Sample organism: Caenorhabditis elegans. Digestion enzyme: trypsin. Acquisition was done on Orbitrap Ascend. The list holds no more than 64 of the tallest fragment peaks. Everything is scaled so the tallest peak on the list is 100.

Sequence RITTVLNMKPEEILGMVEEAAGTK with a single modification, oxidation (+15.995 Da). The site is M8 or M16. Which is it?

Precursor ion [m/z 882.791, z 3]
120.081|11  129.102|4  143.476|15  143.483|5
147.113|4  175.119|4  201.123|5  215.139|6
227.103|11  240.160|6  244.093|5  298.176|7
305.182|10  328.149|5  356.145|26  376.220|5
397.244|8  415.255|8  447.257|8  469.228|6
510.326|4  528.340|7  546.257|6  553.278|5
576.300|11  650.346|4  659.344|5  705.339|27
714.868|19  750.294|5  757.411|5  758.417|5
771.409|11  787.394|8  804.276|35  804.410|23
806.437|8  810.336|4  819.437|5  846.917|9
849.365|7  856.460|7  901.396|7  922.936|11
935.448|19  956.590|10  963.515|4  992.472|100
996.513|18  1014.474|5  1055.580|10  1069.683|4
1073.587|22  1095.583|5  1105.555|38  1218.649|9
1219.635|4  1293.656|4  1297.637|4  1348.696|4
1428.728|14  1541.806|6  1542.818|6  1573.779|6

It is on M8, making the peptide RITTVLNM(ox)KPEEILGMVEEAAGTK. M8 accounts for b12 2+ at 714.868, y10 at 992.472 and y11 at 1105.555, which M16 cannot do.

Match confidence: strong
Identified fragments: 129.102 is y1-H2O; 147.113 is y1; 201.123 is internal TV; 215.139 is internal IT; 227.103 is internal PE; 305.182 is y3; 356.145 is internal PEE; 376.220 is y4; 415.255 is internal ITTV; 447.257 is y5; 469.228 is internal PEEI; 553.278 is y11 2+; 576.300 is y6; 650.346 is b11 2+; 705.339 is y7; 714.868 is b12 2+; 771.409 is b13 2+; 787.394 is y15 2+; 804.410 is y8; 819.437 is b14-NH3 2+; 856.460 is b15 2+; 935.448 is y9; 992.472 is y10; 1105.555 is y11; 1218.649 is y12; 1428.728 is b12; 1573.779 is y15